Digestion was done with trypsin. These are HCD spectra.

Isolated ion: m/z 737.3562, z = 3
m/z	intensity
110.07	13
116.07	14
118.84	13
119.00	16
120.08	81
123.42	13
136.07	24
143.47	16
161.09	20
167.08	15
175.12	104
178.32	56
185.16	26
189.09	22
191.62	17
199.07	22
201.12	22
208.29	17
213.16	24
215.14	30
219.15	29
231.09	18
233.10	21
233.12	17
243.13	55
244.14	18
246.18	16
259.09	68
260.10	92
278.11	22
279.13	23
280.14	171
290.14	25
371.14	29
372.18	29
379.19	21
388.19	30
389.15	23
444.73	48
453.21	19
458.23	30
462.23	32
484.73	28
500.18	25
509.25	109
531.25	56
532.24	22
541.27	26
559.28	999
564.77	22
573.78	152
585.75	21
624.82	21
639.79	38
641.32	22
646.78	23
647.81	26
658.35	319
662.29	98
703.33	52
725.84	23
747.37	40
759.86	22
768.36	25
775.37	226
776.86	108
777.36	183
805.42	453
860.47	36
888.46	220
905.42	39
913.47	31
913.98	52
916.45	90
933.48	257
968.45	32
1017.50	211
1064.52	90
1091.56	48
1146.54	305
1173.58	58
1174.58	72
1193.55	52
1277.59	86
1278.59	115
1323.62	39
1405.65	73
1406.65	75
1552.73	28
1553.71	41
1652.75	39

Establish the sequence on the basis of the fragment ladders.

The precursor m/z of 737.3562 at charge 3+ translates to a neutral mass of 2209.047 Da.

We read the y series from the C-terminus, starting from water plus a proton (19.018):
y1 175.12: +156.10 = R
y2 290.14: +115.02 = D
y4 462.23: +172.09 = tentatively A + T, order unknown
y5 559.28: +97.05 = P
y6 658.35: +99.07 = V
y7 805.42: +147.07 = F
y8 933.48: +128.06 = Q
y9 1064.52: +131.04 = M
y10 1193.55: +129.03 = E
Going from the last y ion to the whole peptide (MH+): 1016.50 = an unresolved gap

b series, N-terminal end first, starting from the mass of a proton (1.007):
b2 244.14: +243.13 = tentatively D + K, or R + S, order unknown
b 531.25: +287.11 = tentatively T + W, order unknown
b 662.29: +131.04 = M
b 775.37: +113.08 = L/I
b 888.46: +113.09 = L/I
b 1017.50: +129.04 = E
b 1146.54: +129.04 = E
b 1277.59: +131.05 = M
b 1405.65: +128.06 = Q
b 1552.73: +147.08 = F

What the steps support is <243.13><287.11>MLLEEMQFVP<172.09>DR; they leave the rest open. Leu and Ile weigh the same, so both are written L.

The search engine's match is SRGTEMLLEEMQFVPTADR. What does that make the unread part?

243.13 Da is SR, whose residues add up to 243.133.
287.11 Da is GTE, whose residues add up to 287.112.
172.09 Da is TA, whose residues add up to 172.085.
Peptide mass: 2209.051 Da (calculated).

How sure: 0.99
Marked peaks: y1 at 175.12, y2 at 290.14, y4 at 462.23, y5 at 559.28, y5 2+ at 280.14, y6 at 658.35, y7 at 805.42, y8 at 933.48, y9 at 1064.52, y10 at 1193.55, b2 at 244.14, b5 at 531.25, b6 at 662.29, b7 at 775.37, b7 2+ at 388.19, b8 at 888.46, b8 2+ at 444.73, b9 at 1017.50, b9 2+ at 509.25, b10 at 1146.54, b10 2+ at 573.78, b11 at 1277.59, b12 at 1405.65, b12 2+ at 703.33, b13 at 1552.73, b13 2+ at 776.86, y5-H2O at 541.27, y6-NH3 at 641.32, y8-NH3 at 916.45, y8-H2O 2+ at 458.23, b7-H2O 2+ at 379.19, b10-H2O 2+ at 564.77, a8 at 860.47, internal LE-CO at 215.14, internal LE at 243.13, internal EE at 259.09, internal MQ at 260.10, internal EMQ-H2O at 371.14, internal LEE at 372.18, internal EMQ at 389.15, F immonium at 120.08, b13 2+ 13C at 777.36, b11 13C at 1278.59, b12 13C at 1406.65